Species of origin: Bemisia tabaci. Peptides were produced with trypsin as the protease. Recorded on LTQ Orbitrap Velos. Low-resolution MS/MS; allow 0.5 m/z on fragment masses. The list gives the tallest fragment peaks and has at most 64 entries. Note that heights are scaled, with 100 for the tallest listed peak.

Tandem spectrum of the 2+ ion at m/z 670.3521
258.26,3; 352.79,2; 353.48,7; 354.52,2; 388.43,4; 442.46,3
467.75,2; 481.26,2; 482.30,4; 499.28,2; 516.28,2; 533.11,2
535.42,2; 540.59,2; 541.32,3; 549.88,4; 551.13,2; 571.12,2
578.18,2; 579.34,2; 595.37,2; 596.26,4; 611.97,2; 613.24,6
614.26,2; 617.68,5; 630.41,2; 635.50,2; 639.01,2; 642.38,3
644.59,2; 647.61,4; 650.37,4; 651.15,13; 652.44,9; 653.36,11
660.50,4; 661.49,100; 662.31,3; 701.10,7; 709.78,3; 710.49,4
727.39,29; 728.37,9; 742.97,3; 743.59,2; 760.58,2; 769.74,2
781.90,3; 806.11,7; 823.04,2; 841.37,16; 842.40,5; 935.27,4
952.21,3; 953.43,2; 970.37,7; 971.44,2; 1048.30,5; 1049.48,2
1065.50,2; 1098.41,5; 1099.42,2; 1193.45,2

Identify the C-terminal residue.
K, that is, lysine.

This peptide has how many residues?
Length: 11 residues.

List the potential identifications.
QLQENPNQLQK [0.99]

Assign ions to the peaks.
482.30 -> b4-NH3, 549.88 -> y9++, 596.26 -> b5-NH3, 661.49 -> precursor-H2O++, 727.39 -> y6, 728.37 -> y6 isotope, 841.37 -> y7, 842.40 -> y7 isotope, 935.27 -> b8-NH3, 970.37 -> y8, 971.44 -> y8 isotope, 1098.41 -> y9, 1099.42 -> y9 isotope